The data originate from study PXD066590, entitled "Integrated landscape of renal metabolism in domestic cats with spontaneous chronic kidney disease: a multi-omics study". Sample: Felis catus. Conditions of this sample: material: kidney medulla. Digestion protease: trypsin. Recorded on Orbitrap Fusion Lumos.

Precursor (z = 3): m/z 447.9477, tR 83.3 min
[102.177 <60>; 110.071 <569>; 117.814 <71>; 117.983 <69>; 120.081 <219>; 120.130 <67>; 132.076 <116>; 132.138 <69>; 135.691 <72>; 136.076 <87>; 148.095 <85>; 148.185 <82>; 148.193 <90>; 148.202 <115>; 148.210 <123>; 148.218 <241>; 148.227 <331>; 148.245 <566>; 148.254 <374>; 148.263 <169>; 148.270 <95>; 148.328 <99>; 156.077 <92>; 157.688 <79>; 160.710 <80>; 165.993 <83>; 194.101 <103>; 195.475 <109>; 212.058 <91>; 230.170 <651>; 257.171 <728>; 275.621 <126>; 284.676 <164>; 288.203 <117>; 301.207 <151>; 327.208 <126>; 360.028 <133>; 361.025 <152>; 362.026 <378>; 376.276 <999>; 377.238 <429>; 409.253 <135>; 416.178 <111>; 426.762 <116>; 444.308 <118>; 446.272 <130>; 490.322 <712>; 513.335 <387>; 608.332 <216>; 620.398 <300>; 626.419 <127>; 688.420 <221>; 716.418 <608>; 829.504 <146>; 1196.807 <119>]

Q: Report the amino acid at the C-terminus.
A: The residue is lysine (K).

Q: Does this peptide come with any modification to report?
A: Yes, specifically a TMT 6/10/11-plex tag on the N-terminus, deamidation on Q3 and a TMT 6/10/11-plex tag on K7.

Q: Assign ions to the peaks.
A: 110.07 (imm. H), 120.08 (imm. F), 230.17 (cleaved tag), 257.17 (y2++), 376.28 (y1), 377.24 (b1), 426.76 (y5++), 490.32 (b2), 513.34 (y2), 626.42 (y3), 688.42 (a4), 716.42 (b4), 829.50 (b5)

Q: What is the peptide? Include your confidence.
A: [TMT6plex]-FLQ[Deamidated]PIHK[TMT6plex], probability 0.85 / [TMT6plex]-FLPQ[Deamidated]IHK[TMT6plex], probability 0.05